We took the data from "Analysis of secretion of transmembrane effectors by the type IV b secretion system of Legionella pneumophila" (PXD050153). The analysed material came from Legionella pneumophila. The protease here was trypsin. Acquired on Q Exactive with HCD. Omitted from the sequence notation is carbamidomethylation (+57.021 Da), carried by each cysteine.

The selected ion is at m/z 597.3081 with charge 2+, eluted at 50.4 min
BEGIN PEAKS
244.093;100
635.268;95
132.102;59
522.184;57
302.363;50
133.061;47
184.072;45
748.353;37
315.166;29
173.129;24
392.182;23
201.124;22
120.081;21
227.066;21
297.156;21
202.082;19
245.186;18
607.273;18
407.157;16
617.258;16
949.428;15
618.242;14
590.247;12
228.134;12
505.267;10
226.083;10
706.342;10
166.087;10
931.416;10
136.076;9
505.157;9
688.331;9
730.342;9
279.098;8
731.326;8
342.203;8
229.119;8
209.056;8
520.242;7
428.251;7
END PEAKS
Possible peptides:
1. DQYDLINSIL (0.99)
Modified residues: none
Molecular formula: C53H84N12O19
Calculated monoisotopic mass: 1192.5976 Da
Mass error: +3.4 ppm
Explained intensity: 82%
Cleavage: one end was not made by the enzyme
Annotated peaks:
BEGIN PEAKS
244.093;100 b2
635.268;95 b5
132.102;59 y1
522.184;57 b4
302.363;50 ?
133.061;47 ?
184.072;45 internal NS-H2O
748.353;37 b6
315.166;29 internal INS
173.129;24 internal SI-CO
392.182;23 internal YDL
201.124;22 internal SI
120.081;21 ?
227.066;21 b2-NH3
297.156;21 internal INS-H2O
202.082;19 internal NS
245.186;18 y2
607.273;18 a5
407.157;16 b3
617.258;16 b5-H2O
949.428;15 b8
618.242;14 b5-NH3
590.247;12 ?
228.134;12 internal IN
505.267;10 internal YDLI
226.083;10 b2-H2O
706.342;10 ?
166.087;10 ?
931.416;10 b8-H2O
136.076;9 imm(Y)
505.157;9 b4-NH3
688.331;9 ?
730.342;9 b6-H2O
279.098;8 internal YD
731.326;8 b6-NH3
342.203;8 internal DLI
229.119;8 internal DL
209.056;8 ?
520.242;7 internal QYDL
428.251;7 y4-H2O
END PEAKS